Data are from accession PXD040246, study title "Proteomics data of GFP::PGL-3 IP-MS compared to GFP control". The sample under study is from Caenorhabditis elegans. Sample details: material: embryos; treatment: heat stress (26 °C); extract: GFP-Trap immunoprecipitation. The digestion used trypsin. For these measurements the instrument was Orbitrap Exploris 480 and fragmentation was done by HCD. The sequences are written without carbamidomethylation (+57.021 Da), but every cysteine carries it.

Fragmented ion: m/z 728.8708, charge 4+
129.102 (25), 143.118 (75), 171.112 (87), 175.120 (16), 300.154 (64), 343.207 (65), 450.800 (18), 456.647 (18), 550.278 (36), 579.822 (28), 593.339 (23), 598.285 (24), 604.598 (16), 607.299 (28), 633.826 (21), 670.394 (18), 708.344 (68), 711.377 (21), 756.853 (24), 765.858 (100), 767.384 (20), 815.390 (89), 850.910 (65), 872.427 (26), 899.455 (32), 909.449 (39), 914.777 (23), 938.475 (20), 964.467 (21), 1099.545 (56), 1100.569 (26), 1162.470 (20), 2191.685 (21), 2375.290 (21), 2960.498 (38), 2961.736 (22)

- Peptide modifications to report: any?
  Modifications to report: none.

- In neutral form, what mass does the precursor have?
  2911.454 Da, found by subtracting 1.00728 from the m/z and multiplying the difference by 4.

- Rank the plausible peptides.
  1) VAEVTEKLDNLAVDTTNEANDAKQPAR (99%)

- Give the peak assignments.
  765.858: y14++
815.390: y15++
171.112: b2
143.118: a2
708.344: y13++
850.910: y16++
343.207: y3
300.154: b3
1099.545: b10
550.278: b10++
899.455: y8
607.299: y11++
756.853: y14-H2O++
598.285: y11-H2O++
914.777: y25+++
633.826: b12-NH3++
964.467: y18++
938.475: y26+++
670.394: y6
175.120: y1

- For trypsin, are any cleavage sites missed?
  Cleavage was missed after K7 and K23, for a total of 2.